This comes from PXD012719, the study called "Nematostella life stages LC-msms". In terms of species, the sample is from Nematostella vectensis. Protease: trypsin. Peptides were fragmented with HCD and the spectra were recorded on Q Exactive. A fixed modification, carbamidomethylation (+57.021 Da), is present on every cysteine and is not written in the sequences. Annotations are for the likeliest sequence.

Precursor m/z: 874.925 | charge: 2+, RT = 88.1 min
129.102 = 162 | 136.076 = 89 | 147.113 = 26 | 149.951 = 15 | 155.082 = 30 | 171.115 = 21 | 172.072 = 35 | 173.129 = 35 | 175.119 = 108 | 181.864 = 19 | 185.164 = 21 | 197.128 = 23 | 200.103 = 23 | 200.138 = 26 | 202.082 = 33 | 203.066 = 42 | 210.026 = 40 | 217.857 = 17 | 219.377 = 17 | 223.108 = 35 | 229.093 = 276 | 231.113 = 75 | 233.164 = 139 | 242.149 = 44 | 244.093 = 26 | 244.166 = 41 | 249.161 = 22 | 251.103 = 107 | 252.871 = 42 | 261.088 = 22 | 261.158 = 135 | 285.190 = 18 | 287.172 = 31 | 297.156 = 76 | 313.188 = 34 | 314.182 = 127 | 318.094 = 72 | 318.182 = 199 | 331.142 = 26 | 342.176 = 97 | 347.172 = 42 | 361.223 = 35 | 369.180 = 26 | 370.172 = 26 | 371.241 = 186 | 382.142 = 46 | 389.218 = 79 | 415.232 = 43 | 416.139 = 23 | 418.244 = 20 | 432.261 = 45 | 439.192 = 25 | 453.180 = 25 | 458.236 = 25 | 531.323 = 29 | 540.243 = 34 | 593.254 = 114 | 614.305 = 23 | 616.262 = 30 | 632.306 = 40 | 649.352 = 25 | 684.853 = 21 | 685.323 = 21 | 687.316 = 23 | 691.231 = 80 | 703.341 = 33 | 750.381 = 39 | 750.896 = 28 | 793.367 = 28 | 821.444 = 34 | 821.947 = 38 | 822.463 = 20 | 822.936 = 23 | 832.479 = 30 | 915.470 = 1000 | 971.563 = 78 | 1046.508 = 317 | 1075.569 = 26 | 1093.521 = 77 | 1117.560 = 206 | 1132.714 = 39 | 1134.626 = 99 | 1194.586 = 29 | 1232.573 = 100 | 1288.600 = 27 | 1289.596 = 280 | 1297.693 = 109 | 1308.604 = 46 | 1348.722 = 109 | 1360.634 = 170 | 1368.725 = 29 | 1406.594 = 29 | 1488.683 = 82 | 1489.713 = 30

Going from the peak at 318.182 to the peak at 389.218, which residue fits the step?
A gap of 71.036 fits alanine (A), residue mass 71.037.

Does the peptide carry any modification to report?
The answer is yes: deamidation on N7.

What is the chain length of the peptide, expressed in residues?
Residues: 17.

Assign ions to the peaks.
175.12 y1, 371.24 y3, 915.47 y8, 458.24 y8²⁺, 1046.51 y9, 1117.56 y10, 1232.57 y11, 1289.60 y12, 1360.63 y13, 1488.68 y15, 261.16 b2, 318.18 b3, 389.22 b4, 632.31 b7, 703.34 b8, 685.32 b8-H2O, 233.16 a2, 361.22 a4, 171.12 internal LG, 197.13 internal VP, 200.10 internal GAA, 242.15 internal LGA, 244.09 internal AGN(deam), 313.19 internal LGAA

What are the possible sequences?
* FLGAAGN(deam)AMPTSCVPVR (confidence 99%)

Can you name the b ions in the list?
b2, b3, b4, b7 and b8.

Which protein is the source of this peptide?
UMOD/GP2/OIT3-like D8C domain-containing protein (NEMVEDRAFT_v1g239785, A7RPI3), residues 494 to 510 (other genes whose proteins hold it: 3).

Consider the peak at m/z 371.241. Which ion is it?
What appears at m/z 371.241 is y3, namely the last 3 residues (PVR), charge 1+.

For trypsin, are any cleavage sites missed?
Missed cleavages: none.